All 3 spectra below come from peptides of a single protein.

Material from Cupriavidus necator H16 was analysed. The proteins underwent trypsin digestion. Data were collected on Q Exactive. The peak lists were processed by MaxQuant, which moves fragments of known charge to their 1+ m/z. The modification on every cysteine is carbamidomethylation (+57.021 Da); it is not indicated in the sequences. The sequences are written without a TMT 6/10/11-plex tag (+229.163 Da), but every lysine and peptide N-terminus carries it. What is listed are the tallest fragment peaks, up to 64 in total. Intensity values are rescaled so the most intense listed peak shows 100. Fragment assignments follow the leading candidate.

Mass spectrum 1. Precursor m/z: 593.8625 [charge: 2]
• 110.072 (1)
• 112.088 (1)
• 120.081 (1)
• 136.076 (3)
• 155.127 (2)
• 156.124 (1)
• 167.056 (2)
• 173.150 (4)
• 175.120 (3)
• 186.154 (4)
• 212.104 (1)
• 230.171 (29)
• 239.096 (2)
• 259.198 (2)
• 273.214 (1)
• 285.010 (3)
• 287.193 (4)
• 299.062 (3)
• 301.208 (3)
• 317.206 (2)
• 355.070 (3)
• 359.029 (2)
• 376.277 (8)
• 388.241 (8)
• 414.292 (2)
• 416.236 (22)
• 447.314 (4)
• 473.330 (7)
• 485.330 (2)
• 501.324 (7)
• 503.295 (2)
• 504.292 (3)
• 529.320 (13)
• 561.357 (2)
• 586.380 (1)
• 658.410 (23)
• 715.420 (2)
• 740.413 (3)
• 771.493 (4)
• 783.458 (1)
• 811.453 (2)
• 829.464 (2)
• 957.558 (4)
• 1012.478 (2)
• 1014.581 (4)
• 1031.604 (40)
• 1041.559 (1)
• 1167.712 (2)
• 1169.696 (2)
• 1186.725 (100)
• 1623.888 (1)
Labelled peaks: 376.277 is y1 +K; 447.314 is y2 +A; 561.357 is y3 +N; 658.410 is y4 +P; 771.493 is y5 +L; 287.193 is b1 +G; 416.236 is b2 +E; 529.320 is b3 +L; 740.413 is b5 +PN; 811.453 is b6 +A; 259.198 is a1; 388.241 is a2; 501.324 is a3; 783.458 is a6; 1186.725 is prec; 230.171 is tag ion
Matches:
1) GELPNAK [99%]

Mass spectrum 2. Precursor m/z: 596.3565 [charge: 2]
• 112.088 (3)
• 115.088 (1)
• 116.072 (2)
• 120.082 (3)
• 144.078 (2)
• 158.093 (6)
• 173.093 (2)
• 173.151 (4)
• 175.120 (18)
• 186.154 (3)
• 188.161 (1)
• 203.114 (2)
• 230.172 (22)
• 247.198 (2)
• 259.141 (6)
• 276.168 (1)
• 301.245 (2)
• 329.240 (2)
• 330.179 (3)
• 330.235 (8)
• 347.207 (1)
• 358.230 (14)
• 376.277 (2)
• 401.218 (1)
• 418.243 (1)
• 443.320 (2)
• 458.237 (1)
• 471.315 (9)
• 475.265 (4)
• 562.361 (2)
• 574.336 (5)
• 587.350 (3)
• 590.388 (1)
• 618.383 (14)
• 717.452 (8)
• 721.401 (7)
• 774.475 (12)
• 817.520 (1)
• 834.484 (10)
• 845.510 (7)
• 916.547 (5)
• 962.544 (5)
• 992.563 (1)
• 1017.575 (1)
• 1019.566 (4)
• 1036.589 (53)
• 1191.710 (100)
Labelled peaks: 175.120 is y1 +R; 276.168 is y2 +T; 347.207 is y3 +A; 418.243 is y4 +A; 475.265 is y5 +G; 574.336 is y6 +V; 721.401 is y7 +F; 834.484 is y8 +L; 358.230 is b1 +Q; 471.315 is b2 +L; 618.383 is b3 +F; 717.452 is b4 +V; 774.475 is b5 +G; 845.510 is b6 +A; 916.547 is b7 +A; 158.093 is y1-NH3; 259.141 is y2-NH3; 330.179 is y3-NH3; 401.218 is y4-NH3; 458.237 is y5-NH3; 330.235 is a1; 443.320 is a2; 590.388 is a3; 817.520 is a6; 587.350 is prec-H2O++; 1191.710 is prec; 173.093 is int(AT); 112.088 is R-NH3 immonium; 120.082 is F immonium; 230.172 is tag ion
Matches:
1) QLFVGAATR [99%]

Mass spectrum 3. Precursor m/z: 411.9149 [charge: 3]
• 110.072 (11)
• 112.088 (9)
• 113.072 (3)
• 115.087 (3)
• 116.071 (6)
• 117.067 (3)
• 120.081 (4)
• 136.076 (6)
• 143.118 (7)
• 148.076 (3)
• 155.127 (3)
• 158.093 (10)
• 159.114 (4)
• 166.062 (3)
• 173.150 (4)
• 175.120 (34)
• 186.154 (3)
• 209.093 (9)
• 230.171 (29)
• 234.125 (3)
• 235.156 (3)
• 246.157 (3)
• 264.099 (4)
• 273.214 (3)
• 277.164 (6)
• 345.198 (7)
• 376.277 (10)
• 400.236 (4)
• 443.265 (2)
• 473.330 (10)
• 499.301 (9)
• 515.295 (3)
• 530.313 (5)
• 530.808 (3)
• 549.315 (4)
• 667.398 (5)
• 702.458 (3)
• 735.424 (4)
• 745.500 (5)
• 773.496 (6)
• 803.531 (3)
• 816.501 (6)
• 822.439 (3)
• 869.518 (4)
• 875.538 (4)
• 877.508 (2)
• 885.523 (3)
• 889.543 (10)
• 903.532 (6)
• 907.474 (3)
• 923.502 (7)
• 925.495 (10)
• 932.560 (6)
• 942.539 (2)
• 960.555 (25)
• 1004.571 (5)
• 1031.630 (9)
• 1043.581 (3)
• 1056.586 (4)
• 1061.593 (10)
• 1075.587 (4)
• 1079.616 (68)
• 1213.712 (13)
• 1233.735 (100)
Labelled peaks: 175.120 is y1 +R; 889.543 is y6; 345.198 is b1 +D; 702.458 is b2 +K; 816.501 is b3 +N; 903.532 is b4 +S; 960.555 is b5 +G; 530.313 is b6++ +V; 158.093 is y1-NH3; 400.236 is y4-H2O; 885.523 is b4-H2O; 443.265 is b4-H2O++; 942.539 is b5-H2O; 875.538 is a4; 932.560 is a5; 1233.735 is prec; 112.088 is R-NH3 immonium; 230.171 is tag ion
Matches:
1) DKNSGVR [98%]

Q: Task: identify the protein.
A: Citrate synthase (cisY, Q0K8G2).

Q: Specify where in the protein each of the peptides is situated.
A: GELPNAK (97-103), DKNSGVR (298-304), QLFVGAATR (417-425).

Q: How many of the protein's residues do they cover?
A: 23 of the 433 residues, or 5%.